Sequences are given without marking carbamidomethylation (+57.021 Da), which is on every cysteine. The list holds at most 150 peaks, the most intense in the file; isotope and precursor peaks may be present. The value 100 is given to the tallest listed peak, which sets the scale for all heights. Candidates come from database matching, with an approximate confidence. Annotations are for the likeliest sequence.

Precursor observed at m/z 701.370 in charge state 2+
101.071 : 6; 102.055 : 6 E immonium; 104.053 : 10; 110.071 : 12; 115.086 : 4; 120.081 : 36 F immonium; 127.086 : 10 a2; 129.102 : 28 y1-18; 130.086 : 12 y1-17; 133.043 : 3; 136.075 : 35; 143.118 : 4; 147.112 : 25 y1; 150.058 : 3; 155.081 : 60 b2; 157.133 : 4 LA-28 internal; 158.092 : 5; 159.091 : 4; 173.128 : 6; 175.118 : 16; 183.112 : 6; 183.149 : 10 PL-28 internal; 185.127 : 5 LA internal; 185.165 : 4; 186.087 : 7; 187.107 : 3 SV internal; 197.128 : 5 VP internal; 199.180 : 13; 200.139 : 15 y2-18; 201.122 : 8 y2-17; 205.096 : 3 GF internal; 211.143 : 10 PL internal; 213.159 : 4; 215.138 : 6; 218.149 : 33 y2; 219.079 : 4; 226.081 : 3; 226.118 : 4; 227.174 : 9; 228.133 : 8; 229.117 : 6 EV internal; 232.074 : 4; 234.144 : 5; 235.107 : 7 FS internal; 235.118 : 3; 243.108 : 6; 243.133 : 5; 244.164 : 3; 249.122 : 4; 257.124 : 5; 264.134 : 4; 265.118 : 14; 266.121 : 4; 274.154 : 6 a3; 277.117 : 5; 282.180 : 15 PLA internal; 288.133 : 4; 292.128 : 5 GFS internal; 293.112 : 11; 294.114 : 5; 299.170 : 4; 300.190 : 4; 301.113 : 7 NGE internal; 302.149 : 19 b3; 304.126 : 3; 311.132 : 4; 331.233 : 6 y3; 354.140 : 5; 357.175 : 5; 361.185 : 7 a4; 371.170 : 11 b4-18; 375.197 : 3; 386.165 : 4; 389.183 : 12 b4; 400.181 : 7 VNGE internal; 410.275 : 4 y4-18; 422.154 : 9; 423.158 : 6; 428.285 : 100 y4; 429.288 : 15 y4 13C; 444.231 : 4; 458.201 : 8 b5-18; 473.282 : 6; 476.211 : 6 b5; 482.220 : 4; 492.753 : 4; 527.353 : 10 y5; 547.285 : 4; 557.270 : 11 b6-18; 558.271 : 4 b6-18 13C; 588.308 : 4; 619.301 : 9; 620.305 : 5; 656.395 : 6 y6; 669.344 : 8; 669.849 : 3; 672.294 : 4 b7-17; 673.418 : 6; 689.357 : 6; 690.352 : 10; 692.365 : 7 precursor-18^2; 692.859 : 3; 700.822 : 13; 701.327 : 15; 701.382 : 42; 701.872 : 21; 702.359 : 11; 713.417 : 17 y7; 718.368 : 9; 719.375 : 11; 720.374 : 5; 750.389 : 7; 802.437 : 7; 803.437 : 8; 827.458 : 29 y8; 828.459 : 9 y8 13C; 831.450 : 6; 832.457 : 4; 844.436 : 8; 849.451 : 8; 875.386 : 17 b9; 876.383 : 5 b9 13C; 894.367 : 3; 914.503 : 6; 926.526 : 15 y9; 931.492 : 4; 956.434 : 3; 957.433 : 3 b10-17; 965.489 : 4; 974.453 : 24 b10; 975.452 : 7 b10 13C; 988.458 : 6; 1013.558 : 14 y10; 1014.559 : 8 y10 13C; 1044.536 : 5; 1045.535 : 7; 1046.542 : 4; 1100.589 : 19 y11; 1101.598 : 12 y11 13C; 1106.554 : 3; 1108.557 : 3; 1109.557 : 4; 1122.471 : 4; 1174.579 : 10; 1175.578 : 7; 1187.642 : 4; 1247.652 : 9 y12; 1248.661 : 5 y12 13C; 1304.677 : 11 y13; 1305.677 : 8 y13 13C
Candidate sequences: {"PGFSSVNGEVPLAK": "99%"}
Elemental formula: C63H100N16O20
Calculated monoisotopic mass: 1400.7300 Da
Source protein: Myoferlin-like (LOC116304566, A0A6P8ISL3)
Protein positions: 868-881
Measured neutral mass: 1400.725 Da

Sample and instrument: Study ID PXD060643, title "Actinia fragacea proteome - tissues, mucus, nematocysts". Species: Actinia fragacea. Sample conditions: material: nematocysts; extract: SDT buffer protein extract, trypsin digest. Cleavage enzyme: trypsin. Spectra from Q Exactive HF.